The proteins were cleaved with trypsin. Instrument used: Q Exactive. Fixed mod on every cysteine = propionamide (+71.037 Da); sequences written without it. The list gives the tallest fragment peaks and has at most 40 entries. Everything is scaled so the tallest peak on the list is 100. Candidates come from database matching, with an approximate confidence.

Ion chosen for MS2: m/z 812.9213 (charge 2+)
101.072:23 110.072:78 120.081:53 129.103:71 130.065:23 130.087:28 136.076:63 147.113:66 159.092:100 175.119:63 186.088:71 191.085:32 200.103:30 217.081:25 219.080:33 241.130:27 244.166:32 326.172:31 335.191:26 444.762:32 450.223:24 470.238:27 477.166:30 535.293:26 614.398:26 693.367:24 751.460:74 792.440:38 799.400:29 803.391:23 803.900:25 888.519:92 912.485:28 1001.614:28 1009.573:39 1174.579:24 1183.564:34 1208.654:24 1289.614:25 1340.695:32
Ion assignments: 175.119: y1 +R; 614.398: y5; 751.460: y6 +H; 888.519: y7 +H; 444.762: y7++; 219.080: b2 +SM; 477.166: b4 +EE; 191.085: a2; 110.072: immonium H; 120.081: immonium F
Proposed peptides:
1. SMEEFIHHNLVLR, probability 99%
Formula: C72H113N21O20S
Mass error: +5.5 ppm
Explained intensity: 32%
Bonds covered: 6 of 12